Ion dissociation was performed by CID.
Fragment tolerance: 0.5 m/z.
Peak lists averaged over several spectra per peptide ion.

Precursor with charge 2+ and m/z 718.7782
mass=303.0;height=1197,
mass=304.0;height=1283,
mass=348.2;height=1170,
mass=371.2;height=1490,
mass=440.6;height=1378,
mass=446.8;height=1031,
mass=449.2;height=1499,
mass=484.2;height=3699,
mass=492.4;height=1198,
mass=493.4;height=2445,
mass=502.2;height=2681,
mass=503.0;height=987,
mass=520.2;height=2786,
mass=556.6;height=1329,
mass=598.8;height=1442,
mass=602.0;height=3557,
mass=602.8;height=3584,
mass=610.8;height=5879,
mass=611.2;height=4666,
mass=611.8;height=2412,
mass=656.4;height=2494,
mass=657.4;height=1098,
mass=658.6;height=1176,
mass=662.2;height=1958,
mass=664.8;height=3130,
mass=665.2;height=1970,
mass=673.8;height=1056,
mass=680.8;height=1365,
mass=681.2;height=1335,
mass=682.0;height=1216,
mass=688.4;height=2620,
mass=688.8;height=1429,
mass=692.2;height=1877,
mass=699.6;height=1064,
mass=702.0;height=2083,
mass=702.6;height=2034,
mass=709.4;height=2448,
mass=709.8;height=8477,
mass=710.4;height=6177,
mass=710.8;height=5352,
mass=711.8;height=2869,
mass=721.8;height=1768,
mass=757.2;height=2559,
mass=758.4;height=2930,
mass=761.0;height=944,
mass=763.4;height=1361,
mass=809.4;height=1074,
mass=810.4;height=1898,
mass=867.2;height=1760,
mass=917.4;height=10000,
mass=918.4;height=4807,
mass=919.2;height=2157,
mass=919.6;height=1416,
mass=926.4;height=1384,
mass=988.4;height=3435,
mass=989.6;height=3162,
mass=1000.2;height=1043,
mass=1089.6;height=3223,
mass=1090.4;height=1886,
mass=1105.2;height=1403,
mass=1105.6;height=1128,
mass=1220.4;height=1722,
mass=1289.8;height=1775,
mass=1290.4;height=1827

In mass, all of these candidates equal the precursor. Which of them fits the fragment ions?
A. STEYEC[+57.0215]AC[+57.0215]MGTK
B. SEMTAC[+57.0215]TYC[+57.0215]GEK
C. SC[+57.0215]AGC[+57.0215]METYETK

The answer is B, SEMTAC[+57.0215]TYC[+57.0215]GEK. Per candidate, the matched b and y ions number 1 for A, 12 for B and 1 for C.

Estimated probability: 99%
Marked peaks:
* 917.4 = y7
* 709.8 = prec-H2O++
* 610.8 = y10++
* 918.4 = y7 iso1
* 988.4 = y8
* 1089.6 = y9
* 520.2 = b5
* 502.2 = b5-H2O
* 757.2 = y6
* 656.4 = y5
* 493.4 = y4
* 662.2 = b6-H2O
* 1090.4 = y9 iso1
* 1290.4 = b11
* 1220.4 = y10
* 449.2 = b4
* 926.4 = b8-H2O
* 763.4 = b7-H2O
* 492.4 = a5
* 348.2 = b3
* 657.4 = y5 iso1